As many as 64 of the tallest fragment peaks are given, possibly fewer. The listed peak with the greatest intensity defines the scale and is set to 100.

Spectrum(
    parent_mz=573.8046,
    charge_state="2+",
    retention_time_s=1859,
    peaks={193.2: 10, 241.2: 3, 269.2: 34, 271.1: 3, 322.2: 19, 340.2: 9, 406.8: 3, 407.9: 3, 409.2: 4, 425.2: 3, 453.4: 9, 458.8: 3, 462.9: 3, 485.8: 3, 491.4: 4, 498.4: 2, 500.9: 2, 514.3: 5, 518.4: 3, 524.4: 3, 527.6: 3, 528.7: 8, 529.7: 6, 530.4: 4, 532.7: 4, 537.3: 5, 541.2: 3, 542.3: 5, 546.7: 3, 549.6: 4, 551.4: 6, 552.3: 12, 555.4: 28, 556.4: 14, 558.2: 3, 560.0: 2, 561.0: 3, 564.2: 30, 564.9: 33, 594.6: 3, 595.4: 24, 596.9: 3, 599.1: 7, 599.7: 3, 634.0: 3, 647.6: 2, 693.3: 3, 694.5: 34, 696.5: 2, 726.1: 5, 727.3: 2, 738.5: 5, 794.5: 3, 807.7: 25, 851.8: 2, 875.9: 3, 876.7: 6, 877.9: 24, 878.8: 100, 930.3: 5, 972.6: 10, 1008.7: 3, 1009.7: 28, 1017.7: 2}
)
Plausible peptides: {"HMAIVGELDR[Label:13C(6)]": "99%"}
Modifications: a heavy SILAC label on R10; Formula: C42[13C]6H81N15O15S; Monoisotopic mass: 1145.5959 Da; Bond coverage: 6 of 9; Source protein: Vacuolar protein sorting-associated protein 45 (VPS45, P38932); Precursor neutral mass: 1145.595 Da
Interpreted peaks: {"y8": 878.8, "b2": 269.2, "y6": 694.5, "precursor-H2O 2+": 564.9, "y9": 1009.7, "y7": 807.7, "y5": 595.4, "b3-H2O": 322.2, "b5": 552.3, "b4": 453.4, "b3": 340.2, "b7": 738.5, "a2": 241.2, "a5": 524.4}

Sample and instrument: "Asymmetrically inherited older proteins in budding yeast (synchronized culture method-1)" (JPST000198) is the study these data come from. Species of origin: Saccharomyces cerevisiae. The sample: material: daughter cells; treatment: alpha-factor synchronization; time: one cell cycle after G1 release; fraction: fraction 7. Protease for the digest: trypsin. Data acquired on LTQ Orbitrap. Low-resolution MS/MS; allow 0.5 m/z on fragment masses.